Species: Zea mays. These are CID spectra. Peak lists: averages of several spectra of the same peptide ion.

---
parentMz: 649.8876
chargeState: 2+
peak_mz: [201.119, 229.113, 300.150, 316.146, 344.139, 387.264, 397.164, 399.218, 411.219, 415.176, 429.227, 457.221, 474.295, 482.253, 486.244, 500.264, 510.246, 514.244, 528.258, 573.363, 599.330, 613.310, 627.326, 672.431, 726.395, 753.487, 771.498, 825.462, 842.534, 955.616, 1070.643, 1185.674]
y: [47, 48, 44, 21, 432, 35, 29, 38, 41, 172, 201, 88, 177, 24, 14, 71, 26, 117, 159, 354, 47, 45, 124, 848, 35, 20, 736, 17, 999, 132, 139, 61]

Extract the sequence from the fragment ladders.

At charge 2+, a precursor m/z of 649.8876 gives a neutral mass of 1297.761 Da.

The y-ion series, read from the C-terminus, with a start of 19.018 (water plus a proton):
y 387.264: +368.246 = residues not identified by this step
y 474.295: +87.031 = S
y 573.363: +99.068 = V
y 672.431: +99.068 = V
y 771.498: +99.067 = V
y 842.534: +71.036 = A
y 955.616: +113.082 = L/I
y 1070.643: +115.027 = D
y 1185.674: +115.031 = D
Spacing between the final y ion and MH+: 113.09 = L/I

b ions read from the N-terminal end; the starting point is a proton (1.007):
b2 229.113: +228.106 = maybe D + L/I, or E + V, or M + P, or N + N; order not shown
b3 344.139: +115.026 = D
b4 457.221: +113.082 = L/I
b5 528.258: +71.037 = A
b6 627.326: +99.068 = V
b7 726.395: +99.069 = V
b8 825.462: +99.067 = V

Result: LDDLAVVVS(368.246 Da), incomplete where a mass is shown. Each L may be isoleucine.

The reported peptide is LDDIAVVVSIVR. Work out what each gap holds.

IVR accounts for the 368.246 gap (calc. 368.254).
Its calculated mass is 1297.761 Da, and the precursor gives 1297.761.

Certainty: 99%
Peak identities:
a2 201.119
b2 229.113
int(DIA) 300.150
a3 316.146
b3 344.139
y3 387.264
int(DIAV) 399.218
int(DDIA) 415.176
a4 429.227
b4 457.221
y4 474.295
a5 500.264
b5-H2O 510.246
b5 528.258
y5 573.363
a6 599.330
b6 627.326
y6 672.431
b7 726.395
y7-H2O 753.487
y7 771.498
b8 825.462
y8 842.534
y9 955.616
y10 1070.643
y11 1185.674